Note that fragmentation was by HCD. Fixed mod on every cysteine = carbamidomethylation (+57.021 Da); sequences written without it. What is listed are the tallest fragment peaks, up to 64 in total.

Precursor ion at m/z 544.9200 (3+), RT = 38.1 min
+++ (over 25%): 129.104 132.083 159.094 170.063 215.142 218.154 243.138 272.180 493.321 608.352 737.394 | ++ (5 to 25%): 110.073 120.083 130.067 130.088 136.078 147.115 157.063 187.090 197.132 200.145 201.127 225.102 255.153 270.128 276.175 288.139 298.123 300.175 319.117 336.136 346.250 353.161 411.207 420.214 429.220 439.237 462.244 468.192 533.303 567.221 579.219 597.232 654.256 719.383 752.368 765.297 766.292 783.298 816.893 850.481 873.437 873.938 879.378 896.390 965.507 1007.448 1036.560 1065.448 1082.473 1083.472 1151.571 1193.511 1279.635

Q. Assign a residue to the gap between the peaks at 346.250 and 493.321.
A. The residue matching the gap of 147.071 is phenylalanine (F), residue mass 147.068.

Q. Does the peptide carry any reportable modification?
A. None.

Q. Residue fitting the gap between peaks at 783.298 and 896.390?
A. The spacing of 113.092 matches leucine or isoleucine (L/I), whose residue mass is 113.084.

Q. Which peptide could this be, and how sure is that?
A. ESHQDADIEDFKAK
Reliability: 0.90

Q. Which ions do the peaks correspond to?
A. {"129.10": "y1-H2O", "737.39": "y6", "608.35": "y5", "493.32": "y4", "218.15": "y2", "110.07": "immonium H", "896.39": "b8", "120.08": "immonium F", "346.25": "y3", "147.12": "y1", "783.30": "b7", "850.48": "y7", "965.51": "y8", "719.38": "y6-H2O", "201.13": "y2-NH3", "1151.57": "y10", "336.14": "b3-H2O", "130.09": "y1-NH3", "462.24": "int. DFKA", "597.23": "b5", "579.22": "b5-H2O", "353.16": "int. SHQ", "468.19": "int. SHQD", "752.37": "y13++", "1279.64": "y11", "765.30": "b7-H2O", "816.89": "precursor++"}